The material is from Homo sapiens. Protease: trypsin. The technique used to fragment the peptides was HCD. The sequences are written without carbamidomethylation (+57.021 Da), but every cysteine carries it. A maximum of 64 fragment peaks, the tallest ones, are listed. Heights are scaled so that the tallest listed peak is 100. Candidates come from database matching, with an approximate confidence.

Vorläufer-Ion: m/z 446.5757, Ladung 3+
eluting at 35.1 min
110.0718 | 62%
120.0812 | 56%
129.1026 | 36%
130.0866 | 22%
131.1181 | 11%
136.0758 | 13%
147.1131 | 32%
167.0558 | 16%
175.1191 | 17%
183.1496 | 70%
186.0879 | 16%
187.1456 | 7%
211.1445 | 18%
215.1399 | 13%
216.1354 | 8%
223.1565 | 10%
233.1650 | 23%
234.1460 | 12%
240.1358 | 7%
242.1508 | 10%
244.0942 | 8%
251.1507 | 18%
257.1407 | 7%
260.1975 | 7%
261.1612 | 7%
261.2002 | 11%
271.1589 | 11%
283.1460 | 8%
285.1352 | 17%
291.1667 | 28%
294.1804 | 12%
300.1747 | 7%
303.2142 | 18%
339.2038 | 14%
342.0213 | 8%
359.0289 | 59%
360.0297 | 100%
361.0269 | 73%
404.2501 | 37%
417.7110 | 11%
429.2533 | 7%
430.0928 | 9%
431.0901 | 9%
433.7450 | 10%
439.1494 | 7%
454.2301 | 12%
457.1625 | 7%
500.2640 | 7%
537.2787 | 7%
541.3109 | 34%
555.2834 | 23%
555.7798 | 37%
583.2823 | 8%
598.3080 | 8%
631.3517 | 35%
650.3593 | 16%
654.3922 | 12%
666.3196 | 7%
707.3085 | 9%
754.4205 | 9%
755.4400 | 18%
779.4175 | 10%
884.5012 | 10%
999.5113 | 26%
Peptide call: PLQN(+0.98)ETLHLGSK
How sure: 99%
Modified residues: deamidation on N4
Molecular formula: C58H96N16O20
Mass error: +4.9 ppm
Share of listed intensity explained: 47%
Cleavages seen: 10 of 11
Protein match: Protein FAM187B (FAM187B, Q17R55)
Position in protein: 127-138
Protein's organism: Homo sapiens
Neutral mass: 1336.705 Da
Stretches of unproven order: P1-L2
Fragment assignments: 110.0718 [H immonium] | 129.1026 [y(1)-H2O] | 130.0866 [y(1)-NH3] | 147.1131 [y(1)] | 183.1496 [a(2)] | 187.1456 [int. TL-CO] | 211.1445 [b(2)] | 215.1399 [int. TL] | 216.1354 [y(2)-H2O] | 223.1565 [int. LH-CO] | 234.1460 [y(2)] | 242.1508 [int. LQ] | 244.0942 [int. QN(+0.98)] | 251.1507 [int. LH] | 271.1589 [y(5)^2] | 291.1667 [y(3)] | 339.2038 [b(3)] | 404.2501 [y(4)] | 433.7450 [y(8)-H2O^2] | 454.2301 [b(4)] | 500.2640 [y(9)^2] | 541.3109 [y(5)] | 555.2834 [y(10)-H2O^2] | 555.7798 [y(10)-NH3^2] | 654.3922 [y(6)] | 755.4400 [y(7)] | 999.5113 [y(9)]